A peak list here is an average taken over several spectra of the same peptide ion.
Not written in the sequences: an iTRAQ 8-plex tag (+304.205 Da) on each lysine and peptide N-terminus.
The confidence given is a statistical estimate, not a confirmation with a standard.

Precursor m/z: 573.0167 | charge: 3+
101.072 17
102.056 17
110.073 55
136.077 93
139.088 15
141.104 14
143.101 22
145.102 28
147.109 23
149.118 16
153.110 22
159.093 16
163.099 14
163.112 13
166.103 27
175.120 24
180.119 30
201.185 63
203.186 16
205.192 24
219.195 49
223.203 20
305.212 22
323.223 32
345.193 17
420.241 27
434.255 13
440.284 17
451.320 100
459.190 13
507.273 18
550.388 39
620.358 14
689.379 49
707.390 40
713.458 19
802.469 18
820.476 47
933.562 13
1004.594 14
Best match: DSLSLLAYVK
Assignment confidence: very strong, 99%
Modifications: only the fixed ones; Share of listed intensity explained: 45%; From protein: Uncharacterized protein YacC (yacC, P0AA95); Protein positions: 106-115; Species: Escherichia coli; Order not fixed by the main ion series: none
Interpreted peaks: Imm-Y (136.077); intact tag (305.212); b1 (420.241); y1 (451.320); b2 (507.273); y2 (550.388); b3 (620.358); b4-H2O (689.379); b4 (707.390); y3 (713.458); b5-H2O (802.469); b5 (820.476); b6 (933.562); b7 (1004.594)

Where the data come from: The origin of the sample is Escherichia coli. Fragmentation technique: HCD.